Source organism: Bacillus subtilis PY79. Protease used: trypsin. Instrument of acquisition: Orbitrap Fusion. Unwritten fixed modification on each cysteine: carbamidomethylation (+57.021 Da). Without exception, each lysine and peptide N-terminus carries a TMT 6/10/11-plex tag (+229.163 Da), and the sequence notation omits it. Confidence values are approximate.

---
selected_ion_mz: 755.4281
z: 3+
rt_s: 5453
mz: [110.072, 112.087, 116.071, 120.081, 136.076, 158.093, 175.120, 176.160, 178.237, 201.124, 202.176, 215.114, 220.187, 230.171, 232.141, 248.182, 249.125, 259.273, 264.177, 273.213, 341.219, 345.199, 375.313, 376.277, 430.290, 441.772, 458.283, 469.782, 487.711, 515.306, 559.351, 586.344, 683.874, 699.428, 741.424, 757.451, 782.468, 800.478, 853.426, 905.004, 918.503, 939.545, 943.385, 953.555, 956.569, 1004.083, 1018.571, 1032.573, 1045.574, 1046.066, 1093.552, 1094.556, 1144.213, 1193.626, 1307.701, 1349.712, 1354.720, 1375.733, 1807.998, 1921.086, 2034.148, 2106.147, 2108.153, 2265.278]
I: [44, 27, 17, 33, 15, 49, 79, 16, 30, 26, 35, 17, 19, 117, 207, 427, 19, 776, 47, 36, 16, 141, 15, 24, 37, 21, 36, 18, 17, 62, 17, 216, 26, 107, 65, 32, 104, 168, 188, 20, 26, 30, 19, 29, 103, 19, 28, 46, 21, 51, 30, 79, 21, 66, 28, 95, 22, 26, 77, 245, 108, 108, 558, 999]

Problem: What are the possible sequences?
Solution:
  DLGALTVGVVTRPFTFEGR, 99%

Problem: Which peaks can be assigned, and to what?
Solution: 586.344 -> b4 | 232.141 -> y2 | 853.426 -> y7 | 800.478 -> b6 | 345.199 -> b1 | 230.171 -> whole tag | 699.428 -> b5 | 782.468 -> b6-H2O | 956.569 -> b8 | 175.120 -> y1 | 515.306 -> b3 | 158.093 -> y1-NH3 | 430.290 -> a2 | 458.283 -> b2 | 120.081 -> imm F | 1093.552 -> y9-NH3 | 112.087 -> imm R-NH3 | 215.114 -> y2-NH3

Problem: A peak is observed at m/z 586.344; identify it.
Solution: That's b4 at m/z 586.344, in other words the first 4 residues (DLGA), charge 1+.